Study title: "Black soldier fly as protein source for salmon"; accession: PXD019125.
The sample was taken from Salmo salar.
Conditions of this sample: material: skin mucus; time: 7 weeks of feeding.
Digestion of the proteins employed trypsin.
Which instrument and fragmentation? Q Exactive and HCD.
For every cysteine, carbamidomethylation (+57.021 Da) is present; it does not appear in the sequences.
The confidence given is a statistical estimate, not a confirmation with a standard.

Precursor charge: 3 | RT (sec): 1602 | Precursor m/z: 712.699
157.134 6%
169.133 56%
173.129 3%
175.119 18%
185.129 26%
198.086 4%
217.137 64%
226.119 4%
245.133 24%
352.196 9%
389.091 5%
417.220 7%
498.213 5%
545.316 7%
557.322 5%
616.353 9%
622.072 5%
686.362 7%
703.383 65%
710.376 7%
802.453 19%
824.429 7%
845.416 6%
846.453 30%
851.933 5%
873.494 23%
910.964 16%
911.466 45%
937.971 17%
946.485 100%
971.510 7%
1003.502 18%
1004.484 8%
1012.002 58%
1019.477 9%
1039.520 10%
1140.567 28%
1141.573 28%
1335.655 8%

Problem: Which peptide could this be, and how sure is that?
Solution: IMAEIREQYEAVSAKNQR
Reliability: almost certain, 99%

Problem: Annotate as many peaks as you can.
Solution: 175.119 [y1 +R], 417.220 [y3 +NQ], 545.316 [y4 +K], 616.353 [y5 +A], 703.383 [y6 +S], 352.196 [y6++], 802.453 [y7 +V], 873.494 [y8 +A], 846.453 [y14++], 910.964 [y15++ +E], 946.485 [y16++ +A], 1012.002 [y17++ +M], 245.133 [b2 +IM], 686.362 [y6-NH3], 937.971 [y16-NH3++], 1003.502 [y17-NH3++], 851.933 [b15-NH3++], 217.137 [a2]

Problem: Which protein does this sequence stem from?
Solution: Keratin, type I cytoskeletal 13 (LOC106564961, A0A1S3L7Q7), residues 288 to 305.